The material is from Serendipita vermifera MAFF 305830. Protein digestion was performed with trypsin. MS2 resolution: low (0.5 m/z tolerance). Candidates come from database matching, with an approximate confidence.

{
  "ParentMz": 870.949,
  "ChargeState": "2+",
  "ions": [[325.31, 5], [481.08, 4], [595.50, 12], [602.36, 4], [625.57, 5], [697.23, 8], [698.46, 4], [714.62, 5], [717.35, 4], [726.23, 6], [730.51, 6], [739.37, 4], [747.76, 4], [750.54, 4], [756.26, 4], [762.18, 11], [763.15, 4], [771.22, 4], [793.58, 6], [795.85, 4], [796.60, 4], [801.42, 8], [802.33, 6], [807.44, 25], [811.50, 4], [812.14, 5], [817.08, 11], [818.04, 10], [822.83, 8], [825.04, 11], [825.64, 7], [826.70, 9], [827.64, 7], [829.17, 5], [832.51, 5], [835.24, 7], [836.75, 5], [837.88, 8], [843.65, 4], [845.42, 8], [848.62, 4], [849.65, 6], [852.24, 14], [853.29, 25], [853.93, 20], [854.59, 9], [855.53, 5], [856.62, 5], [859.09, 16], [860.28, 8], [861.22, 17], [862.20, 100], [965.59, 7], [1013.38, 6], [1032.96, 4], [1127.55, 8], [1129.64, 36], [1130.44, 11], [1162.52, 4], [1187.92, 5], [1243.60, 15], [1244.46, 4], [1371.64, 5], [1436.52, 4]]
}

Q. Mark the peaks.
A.
ion	m/z
y5	602.36
y6	730.51
y7	801.42
y10	1129.64
y11	1243.60
y12	1371.64
y8-H2O	854.59
b4-NH3	481.08
b5-NH3	595.50
b7-NH3	852.24
b13-NH3	1436.52
precursor-H2O^2+	862.20
y10 isotope	1130.44
y11 isotope	1244.46

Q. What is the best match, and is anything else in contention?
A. QQIQNPC(cam)AAQSNILR
Est. probability: 99%
Also possible: none close

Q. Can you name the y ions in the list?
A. y5, y6, y7, y10, y11 and y12.